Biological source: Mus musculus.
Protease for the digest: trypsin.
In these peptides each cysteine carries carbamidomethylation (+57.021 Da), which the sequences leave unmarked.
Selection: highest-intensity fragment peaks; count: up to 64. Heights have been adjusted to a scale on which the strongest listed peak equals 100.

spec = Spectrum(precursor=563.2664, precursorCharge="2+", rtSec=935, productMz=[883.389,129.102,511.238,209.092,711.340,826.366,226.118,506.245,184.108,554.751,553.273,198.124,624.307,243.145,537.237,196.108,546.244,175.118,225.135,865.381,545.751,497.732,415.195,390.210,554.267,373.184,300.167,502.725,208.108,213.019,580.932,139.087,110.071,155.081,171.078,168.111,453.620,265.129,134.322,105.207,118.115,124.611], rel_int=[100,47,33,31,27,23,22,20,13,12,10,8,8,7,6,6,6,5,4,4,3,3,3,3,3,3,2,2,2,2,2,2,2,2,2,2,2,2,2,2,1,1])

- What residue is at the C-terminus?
  Arginine (R)

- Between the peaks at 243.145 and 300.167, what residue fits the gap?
  The distance between the peaks is 57.022, which fits the residue mass of glycine (G), 57.021.

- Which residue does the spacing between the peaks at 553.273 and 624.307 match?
  Observed difference: 71.034. Matching residue: alanine (A). Residue mass: 71.037.

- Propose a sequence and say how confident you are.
  NKGDSAYNTR
P(correct): 99%

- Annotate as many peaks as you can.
  175.118  y1
225.135  b2-H2O
226.118  b2-NH3
243.145  b2
300.167  b3
373.184  y3-NH3
390.210  y3
415.195  b4
497.732  y9-NH3++
506.245  y9++
553.273  y4
554.267  precursor-H2O++
554.751  precursor-NH3++
624.307  y5
711.340  y6
826.366  y7
865.381  y8-H2O
883.389  y8

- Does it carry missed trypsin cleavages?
  The enzyme failed to cut after K2, giving a count of 1.

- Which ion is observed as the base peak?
  m/z: 883.389 | Ion: y8 | Description: the last 8 residues (GDSAYNTR), charge 1+

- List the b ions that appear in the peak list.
  b2, b3 and b4.